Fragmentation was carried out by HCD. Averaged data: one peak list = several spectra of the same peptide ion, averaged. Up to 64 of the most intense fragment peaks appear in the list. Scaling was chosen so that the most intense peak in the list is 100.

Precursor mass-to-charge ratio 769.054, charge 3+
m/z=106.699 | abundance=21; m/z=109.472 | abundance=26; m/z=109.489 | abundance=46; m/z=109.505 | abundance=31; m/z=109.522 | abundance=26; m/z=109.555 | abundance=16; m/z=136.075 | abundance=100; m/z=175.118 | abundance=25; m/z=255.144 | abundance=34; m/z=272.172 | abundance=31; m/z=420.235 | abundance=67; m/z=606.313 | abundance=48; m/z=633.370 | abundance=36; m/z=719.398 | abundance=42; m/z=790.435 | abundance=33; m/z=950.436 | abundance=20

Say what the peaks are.
136.075 immonium Y
175.118 y1
255.144 y2-NH3
272.172 y2
420.235 b1
606.313 b2
633.370 y5
719.398 b3
790.435 b4

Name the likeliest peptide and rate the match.
[iTRAQ8plex]-DWLAC[Carbamidomethyl]YETLTDYVVPR
Confidence: very strong

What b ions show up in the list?
b1, b2, b3 and b4.

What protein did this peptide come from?
V-type proton ATPase subunit C (VHA-C, Q9SDS7), residues 195 to 210.